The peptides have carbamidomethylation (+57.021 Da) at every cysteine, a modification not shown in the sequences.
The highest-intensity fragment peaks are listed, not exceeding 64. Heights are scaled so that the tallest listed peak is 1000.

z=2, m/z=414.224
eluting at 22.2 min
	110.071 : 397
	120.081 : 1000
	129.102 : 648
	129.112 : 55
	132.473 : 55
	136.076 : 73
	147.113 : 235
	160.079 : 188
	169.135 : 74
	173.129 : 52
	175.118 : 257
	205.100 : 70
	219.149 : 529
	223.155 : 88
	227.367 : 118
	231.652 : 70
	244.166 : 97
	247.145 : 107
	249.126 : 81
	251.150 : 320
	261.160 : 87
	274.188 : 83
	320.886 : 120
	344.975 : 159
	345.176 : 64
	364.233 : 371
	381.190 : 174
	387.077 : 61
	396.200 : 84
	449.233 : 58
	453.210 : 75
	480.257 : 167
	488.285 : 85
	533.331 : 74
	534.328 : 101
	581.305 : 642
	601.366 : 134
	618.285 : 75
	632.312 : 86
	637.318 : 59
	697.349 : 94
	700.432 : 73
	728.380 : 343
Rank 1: VFTVD[-18.0106]HK, 85% or none of these, 15%
Modifications: dehydration on D5; Formula: C39H58N10O10; Calculated mass: 826.4337 Da; Bonds covered: 5 of 6; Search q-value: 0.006; Source protein: Complement C3 (C3, Q2UVX4); Residues: 148-154; Species: Bos taurus; Measured neutral mass: 826.433 Da
Marked peaks: 110.07 = imm H | 120.08 = imm F | 129.10 = y1-H2O | 147.11 = y1 | 219.15 = a2 | 247.15 = b2 | 249.13 = FT internal | 381.19 = y3 | 480.26 = y4 | 581.31 = y5 | 728.38 = y6

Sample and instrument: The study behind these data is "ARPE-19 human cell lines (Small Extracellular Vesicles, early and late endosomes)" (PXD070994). Derived from Homo sapiens. The sample: strain: ARPE-19; material: small extracellular vesicles. The digest was prepared with trypsin. Spectra were acquired on Q Exactive HF.